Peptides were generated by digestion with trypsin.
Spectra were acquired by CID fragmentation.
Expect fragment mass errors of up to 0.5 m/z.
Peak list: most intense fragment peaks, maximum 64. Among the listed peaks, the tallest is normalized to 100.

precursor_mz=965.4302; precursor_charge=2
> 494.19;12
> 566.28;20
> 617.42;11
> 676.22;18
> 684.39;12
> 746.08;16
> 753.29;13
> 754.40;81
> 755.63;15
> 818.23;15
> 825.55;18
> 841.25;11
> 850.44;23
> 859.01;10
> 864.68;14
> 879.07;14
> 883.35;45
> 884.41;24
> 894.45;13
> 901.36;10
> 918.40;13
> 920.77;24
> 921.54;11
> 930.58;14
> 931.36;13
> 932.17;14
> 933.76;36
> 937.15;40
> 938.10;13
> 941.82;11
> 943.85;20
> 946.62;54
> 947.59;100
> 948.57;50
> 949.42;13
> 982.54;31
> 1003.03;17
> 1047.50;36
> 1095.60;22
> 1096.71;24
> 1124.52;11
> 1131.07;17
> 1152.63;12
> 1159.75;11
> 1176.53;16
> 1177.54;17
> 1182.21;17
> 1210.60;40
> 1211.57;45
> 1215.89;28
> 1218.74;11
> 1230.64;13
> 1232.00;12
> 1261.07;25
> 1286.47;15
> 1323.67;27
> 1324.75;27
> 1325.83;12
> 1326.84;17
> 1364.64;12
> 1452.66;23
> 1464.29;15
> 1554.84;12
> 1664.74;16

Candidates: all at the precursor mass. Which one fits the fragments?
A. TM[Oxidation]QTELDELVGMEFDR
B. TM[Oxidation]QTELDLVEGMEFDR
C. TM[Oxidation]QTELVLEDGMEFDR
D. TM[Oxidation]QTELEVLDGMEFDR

B, sequence TM[Oxidation]QTELDLVEGMEFDR. Count the b and y ions that match: 9 for A, 13 for B, 9 for C and 10 for D.

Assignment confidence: 0.99
Matched peaks:
566.28,y4
754.40,y6
883.35,y7
884.41,y7 M+1
982.54,y8
1047.50,b9
1095.60,y9
1176.53,b10
1210.60,y10
1323.67,y11
1324.75,y11 M+1
1364.64,b12
1452.66,y12